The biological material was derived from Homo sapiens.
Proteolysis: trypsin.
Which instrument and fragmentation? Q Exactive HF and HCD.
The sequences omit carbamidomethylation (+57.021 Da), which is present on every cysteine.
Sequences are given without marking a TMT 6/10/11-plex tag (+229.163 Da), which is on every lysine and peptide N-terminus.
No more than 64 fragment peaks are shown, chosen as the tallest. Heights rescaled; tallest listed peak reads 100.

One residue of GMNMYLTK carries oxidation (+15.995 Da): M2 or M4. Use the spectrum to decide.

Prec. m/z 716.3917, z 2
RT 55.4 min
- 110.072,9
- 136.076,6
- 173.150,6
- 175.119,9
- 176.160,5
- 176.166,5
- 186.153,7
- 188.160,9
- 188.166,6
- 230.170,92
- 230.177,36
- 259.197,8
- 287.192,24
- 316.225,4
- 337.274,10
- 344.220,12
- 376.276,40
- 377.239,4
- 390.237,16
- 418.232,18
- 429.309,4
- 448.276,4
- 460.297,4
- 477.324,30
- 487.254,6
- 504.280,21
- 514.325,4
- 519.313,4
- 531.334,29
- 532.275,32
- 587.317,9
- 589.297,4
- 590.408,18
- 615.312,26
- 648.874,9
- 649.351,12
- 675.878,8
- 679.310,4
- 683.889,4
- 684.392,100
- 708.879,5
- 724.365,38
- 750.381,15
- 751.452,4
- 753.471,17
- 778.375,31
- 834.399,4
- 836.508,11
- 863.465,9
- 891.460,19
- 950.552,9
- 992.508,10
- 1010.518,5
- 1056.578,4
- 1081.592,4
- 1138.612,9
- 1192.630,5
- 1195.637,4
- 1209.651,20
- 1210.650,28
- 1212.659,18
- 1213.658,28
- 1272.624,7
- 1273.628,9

Take b2 at 418.232 and b3 at 532.275: this evidence fits M4 and not M2. So it is M4: GMNM[+15.9949]YLTK.

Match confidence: 99%
Fragment ions:
136.08	imm. Y
230.17	whole tag
259.20	a1
287.19	b1
376.28	y1
377.24	y4^2
390.24	a2
418.23	b2
460.30	y2-NH3
477.32	y2
504.28	a3
532.28	b3
590.41	y3
615.31	b4-CH4SO
679.31	b4
684.39	p-CH4SO^2
753.47	y4
778.38	b5-CH4SO
836.51	y5-CH4SO
891.46	b6-CH4SO
950.55	y6-CH4SO
992.51	b7-CH4SO
1081.59	y7-CH4SO